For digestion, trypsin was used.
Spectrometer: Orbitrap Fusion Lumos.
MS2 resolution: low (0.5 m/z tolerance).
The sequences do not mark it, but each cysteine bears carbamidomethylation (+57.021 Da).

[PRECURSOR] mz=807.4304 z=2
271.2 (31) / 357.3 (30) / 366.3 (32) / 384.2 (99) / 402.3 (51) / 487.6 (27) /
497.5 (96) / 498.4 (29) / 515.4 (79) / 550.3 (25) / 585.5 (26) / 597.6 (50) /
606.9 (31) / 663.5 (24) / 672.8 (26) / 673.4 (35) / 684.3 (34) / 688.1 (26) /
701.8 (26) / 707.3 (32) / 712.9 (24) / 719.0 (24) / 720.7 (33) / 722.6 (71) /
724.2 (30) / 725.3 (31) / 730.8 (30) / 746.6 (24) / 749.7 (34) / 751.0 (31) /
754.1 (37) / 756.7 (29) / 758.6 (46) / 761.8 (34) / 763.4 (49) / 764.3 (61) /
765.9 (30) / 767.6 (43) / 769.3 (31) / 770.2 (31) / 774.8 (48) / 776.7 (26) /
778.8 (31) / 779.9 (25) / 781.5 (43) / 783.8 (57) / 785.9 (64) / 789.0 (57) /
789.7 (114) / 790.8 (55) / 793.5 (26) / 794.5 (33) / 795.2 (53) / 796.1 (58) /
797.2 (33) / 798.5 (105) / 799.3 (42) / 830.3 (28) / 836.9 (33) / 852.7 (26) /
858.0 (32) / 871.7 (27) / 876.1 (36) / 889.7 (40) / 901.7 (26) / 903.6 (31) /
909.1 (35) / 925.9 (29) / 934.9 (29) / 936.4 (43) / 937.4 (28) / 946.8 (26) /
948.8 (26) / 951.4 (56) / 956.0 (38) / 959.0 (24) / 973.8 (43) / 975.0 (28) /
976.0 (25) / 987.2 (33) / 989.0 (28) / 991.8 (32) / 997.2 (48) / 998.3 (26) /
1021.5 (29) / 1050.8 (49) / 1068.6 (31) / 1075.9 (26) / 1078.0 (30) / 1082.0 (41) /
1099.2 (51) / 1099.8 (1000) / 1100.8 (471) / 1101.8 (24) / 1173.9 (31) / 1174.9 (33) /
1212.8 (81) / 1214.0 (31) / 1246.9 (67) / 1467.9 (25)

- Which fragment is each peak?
  597.6 y5
1099.8 y9
1212.8 y10 +I
402.3 b4
515.4 b5 +I
1467.9 b13
271.2 b3-18
384.2 b4-18
497.5 b5-18
798.5 p-18^2
1100.8 y9 isotope

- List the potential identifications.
    SNSLIPYELDHVVK, 0.98